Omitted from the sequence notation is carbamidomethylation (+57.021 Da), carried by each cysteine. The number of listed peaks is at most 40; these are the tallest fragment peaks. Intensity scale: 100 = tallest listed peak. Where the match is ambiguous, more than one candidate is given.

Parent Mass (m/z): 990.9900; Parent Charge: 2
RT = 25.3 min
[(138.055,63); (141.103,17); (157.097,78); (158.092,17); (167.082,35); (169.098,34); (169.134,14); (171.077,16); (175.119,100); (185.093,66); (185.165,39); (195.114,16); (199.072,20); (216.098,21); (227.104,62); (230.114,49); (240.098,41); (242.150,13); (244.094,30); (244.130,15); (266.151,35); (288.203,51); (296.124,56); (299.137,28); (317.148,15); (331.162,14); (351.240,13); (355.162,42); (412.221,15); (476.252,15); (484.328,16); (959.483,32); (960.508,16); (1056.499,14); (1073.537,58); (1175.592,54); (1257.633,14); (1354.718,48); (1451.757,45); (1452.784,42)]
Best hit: SPEQ[Deamidated]SPPAINANTLQQER
P(correct): 55%
Also possible: SPEQSPPAINANTLQQER as its M+1 isotope, probability 35%
Source protein: Lysosomal cholesterol signaling protein (GPR155, Q7Z3F1); Organism: Homo sapiens; Neutral mass: 1979.965 Da
Assigned peaks, taking the likeliest candidate:
[(138.055,63) ?; (141.103,17) internal PA-CO; (157.097,78) a2; (158.092,17) y1-NH3; (167.082,35) b2-H2O; (169.098,34) internal PA; (169.134,14) ?; (171.077,16) ?; (175.119,100) y1; (185.093,66) b2; (185.165,39) ?; (195.114,16) internal PP; (199.072,20) ?; (216.098,21) internal NT; (227.104,62) internal PE; (230.114,49) ?; (240.098,41) ?; (242.150,13) internal LQ; (244.094,30) ?; (244.130,15) ?; (266.151,35) internal PPA; (288.203,51) ?; (296.124,56) b3-H2O; (299.137,28) ?; (317.148,15) ?; (331.162,14) ?; (351.240,13) ?; (355.162,42) ?; (412.221,15) ?; (476.252,15) ?; (484.328,16) ?; (959.483,32) y8; (960.508,16) ?; (1056.499,14) y9-NH3; (1073.537,58) y9; (1175.592,54) ?; (1257.633,14) y11; (1354.718,48) y12; (1451.757,45) y13; (1452.784,42) ?]

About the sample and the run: organism=Homo sapiens. Sample conditions: material: urinary exosomes. The protease used was trypsin. These are HCD spectra.